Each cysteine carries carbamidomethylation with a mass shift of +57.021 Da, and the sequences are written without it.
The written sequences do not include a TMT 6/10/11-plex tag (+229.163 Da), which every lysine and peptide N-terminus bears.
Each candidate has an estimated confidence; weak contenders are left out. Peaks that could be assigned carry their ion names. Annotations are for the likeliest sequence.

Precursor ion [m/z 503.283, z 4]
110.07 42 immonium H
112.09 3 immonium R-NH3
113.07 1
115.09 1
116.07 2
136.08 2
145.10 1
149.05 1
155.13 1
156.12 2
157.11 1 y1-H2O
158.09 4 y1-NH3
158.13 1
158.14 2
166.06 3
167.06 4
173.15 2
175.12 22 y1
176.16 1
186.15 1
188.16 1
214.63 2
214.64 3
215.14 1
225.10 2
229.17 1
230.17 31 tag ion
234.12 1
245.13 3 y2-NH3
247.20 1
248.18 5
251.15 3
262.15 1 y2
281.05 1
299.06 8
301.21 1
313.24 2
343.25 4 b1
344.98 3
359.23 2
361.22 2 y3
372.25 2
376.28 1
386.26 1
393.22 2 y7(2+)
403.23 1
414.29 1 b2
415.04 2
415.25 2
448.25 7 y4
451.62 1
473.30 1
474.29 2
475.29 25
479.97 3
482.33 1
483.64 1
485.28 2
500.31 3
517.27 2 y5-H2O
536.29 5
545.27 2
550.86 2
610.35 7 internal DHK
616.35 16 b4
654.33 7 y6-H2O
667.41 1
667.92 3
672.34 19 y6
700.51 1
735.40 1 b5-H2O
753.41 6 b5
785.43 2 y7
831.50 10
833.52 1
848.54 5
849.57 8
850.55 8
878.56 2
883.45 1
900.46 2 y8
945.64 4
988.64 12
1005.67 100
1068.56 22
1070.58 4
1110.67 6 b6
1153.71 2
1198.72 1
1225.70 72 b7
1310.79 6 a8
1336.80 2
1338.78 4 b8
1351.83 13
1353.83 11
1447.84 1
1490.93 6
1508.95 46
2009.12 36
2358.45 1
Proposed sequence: LASDHKDIHSSVSR
Probability correct: 99%
Chemical formula: C80[13C]8H146N24[15N]2O27 | Calculated monoisotopic mass: 2009.1060 Da | Share of listed intensity explained: 39% | Bond coverage: 11 of 13 | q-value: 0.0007 | Observed mass: 2009.103 Da

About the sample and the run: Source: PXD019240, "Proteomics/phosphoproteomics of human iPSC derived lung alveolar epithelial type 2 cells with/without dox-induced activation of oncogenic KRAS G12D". Species sampled: Homo sapiens. Tryptic digestion, TMT 10-plex labelling of eight samples, pooling, basic reversed-phase HPLC into 12 fractions; each fraction analysed directly for proteome and after phosphopeptide enrichment; HCD on Q Exactive HF-X; MaxQuant/Andromeda peak lists. Experimental condition: strain: iPSC line with NKX2-1 GFP and SFTPC tdTomato reporters; material: iPSC-derived alveolar epithelial type 2 cells; genotype: doxycycline-inducible KRAS G12D in AAVS1; extract: whole proteome; tmt mix: doxycycline vs vehicle. Enzyme used for proteolysis: trypsin. Source instrument: Q Exactive HF-X. Charge deconvolution was applied to those fragments whose charge was readable.